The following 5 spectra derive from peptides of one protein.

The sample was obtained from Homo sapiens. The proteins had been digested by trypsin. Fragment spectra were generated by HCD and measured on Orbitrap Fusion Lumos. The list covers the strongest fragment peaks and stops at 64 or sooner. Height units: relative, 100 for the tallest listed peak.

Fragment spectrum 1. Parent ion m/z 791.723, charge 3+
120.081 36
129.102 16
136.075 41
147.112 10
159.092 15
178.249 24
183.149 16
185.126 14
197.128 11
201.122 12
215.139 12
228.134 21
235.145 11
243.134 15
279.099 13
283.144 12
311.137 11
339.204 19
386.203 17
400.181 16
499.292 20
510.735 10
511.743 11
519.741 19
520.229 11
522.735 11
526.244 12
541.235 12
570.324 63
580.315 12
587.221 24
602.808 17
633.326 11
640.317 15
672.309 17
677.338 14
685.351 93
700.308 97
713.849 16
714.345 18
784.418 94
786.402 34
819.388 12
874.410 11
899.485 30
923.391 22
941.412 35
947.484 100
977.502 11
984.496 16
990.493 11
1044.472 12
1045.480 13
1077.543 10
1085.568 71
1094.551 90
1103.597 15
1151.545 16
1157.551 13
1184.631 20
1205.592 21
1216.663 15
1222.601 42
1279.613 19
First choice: YDGNHIPGSPLQFYVDAINSR(+10)
Conf.: very strong
Peak labels:
ion	m/z
imm. F	120.08
imm. Y	136.08
y_1	185.13
IN internal	228.13
b_2	279.10
FY-CO internal	283.14
FY internal	311.14
PLQ internal	339.20
y_3	386.20
y_4	499.29
b_10-H2O(2+)	510.74
b_10(2+)	519.74
y_5	570.32
b_5	587.22
y_10-H2O(2+)	602.81
b_12(2+)	640.32
a_6	672.31
y_6	685.35
b_6	700.31
b_13(2+)	713.85
b_13(2+) isotope	714.35
y_7	784.42
b_9-H2O	923.39
b_9	941.41
y_8	947.48
y_9-NH3	1077.54
y_9	1094.55
b_11	1151.55
y_10-NH3	1205.59
y_10	1222.60
b_12	1279.61

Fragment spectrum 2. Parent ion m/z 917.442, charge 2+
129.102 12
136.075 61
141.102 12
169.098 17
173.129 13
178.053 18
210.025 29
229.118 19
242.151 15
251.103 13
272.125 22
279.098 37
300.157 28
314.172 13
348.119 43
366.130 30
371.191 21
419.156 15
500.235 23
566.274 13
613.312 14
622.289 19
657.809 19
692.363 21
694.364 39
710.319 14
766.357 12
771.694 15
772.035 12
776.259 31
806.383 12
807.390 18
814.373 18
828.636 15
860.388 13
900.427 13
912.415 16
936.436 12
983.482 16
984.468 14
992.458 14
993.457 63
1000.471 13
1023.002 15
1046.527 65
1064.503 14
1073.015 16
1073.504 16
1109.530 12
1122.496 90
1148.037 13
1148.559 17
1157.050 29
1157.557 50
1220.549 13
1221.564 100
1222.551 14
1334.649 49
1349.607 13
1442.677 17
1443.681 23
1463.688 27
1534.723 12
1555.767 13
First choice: VEAAEIVEGEDSAYSVR(+10)
Conf.: very strong
Peak labels:
ion	m/z
imm. Y	136.08
b_2	229.12
EAA internal	272.13
b_3	300.16
AEI internal	314.17
b_4	371.19
b_5	500.24
b_6	613.31
y_6	692.36
y_7	807.39
y_8	936.44
y_9	993.46
y_10	1122.50
y_11	1221.56
y_12	1334.65
y_13	1463.69
y_14	1534.72

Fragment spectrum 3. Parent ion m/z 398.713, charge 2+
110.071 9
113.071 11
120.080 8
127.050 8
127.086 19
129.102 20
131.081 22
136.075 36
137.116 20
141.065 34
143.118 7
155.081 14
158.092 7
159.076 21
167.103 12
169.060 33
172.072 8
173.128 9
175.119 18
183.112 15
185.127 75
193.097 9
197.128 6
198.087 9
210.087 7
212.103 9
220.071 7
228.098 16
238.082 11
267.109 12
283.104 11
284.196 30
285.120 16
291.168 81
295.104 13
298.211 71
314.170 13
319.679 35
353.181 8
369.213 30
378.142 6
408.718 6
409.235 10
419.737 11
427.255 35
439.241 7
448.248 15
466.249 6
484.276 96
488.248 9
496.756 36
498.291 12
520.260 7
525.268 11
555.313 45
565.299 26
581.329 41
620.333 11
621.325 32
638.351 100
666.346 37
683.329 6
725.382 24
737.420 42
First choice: ASGPGLER(+10)
Conf.: very strong
Peak labels:
ion	m/z
GP-CO internal	127.09
a_2	131.08
b_2-H2O	141.07
GP internal	155.08
b_2	159.08
y_1	185.13
b_3-H2O	198.09
GPG internal	212.10
y_5(2+)	291.17
y_2	314.17
y_6(2+)	319.68
y_3	427.26
y_4	484.28
y_5	581.33
y_6-NH3	621.33
y_6	638.35
y_7	725.38

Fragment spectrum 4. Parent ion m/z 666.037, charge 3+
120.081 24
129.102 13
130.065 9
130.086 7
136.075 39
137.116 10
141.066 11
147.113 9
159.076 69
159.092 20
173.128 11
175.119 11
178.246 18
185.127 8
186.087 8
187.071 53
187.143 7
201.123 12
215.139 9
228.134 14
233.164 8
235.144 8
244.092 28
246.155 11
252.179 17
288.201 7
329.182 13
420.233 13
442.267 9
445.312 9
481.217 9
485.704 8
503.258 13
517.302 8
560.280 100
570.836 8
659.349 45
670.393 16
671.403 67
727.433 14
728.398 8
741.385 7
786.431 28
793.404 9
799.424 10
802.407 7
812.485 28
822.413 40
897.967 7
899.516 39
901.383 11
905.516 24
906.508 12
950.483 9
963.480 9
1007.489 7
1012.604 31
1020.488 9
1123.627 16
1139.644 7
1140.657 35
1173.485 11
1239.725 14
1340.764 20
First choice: DAGEGLLTVQILDPEGK(+8)PK(+8)
Conf.: very strong
Peak labels:
ion	m/z
y_1-H2O	137.12
a_2	159.08
TV-CO internal	173.13
b_2	187.07
LT-CO internal	187.14
TV internal	201.12
LT internal	215.14
VQ internal	228.13
b_3	244.09
y_2	252.18
TVQ internal	329.18
PEGK(+8) internal	420.23
LTVQ internal	442.27
y_4	445.31
y_10(2+)	570.84
y_6	671.40
y_13(2+)	727.43
y_7	786.43
y_15(2+)	812.49
y_8	899.52
y_17(2+)	905.52
y_9	1012.60
y_10-NH3	1123.63
y_10	1140.66
y_11	1239.73
y_12	1340.76

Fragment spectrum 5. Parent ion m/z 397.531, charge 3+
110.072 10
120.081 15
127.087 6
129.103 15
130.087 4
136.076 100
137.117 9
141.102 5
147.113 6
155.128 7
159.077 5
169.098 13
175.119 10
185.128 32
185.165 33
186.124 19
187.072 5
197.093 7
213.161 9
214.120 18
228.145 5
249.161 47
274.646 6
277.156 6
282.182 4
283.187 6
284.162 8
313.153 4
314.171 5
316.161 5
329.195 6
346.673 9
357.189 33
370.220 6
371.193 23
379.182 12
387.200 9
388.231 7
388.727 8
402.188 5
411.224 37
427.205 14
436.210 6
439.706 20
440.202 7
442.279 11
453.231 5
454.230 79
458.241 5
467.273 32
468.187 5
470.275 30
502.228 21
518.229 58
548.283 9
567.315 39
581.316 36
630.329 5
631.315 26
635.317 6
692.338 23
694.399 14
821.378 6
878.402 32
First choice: VNVGEGSHPER(+10)
Conf.: very strong
Peak labels:
ion	m/z
imm. H	110.07
y_1	185.13
a_2	186.12
b_2-NH3	197.09
b_2	214.12
y_4(2+)	274.65
y_2	314.17
y_6(2+)	346.67
y_7-H2O(2+)	402.19
y_3	411.22
y_8(2+)	439.71
y_4	548.28
y_5	635.32
y_6	692.34
y_7	821.38
y_8	878.40

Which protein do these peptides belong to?
Filamin-C (FLNC, Q14315).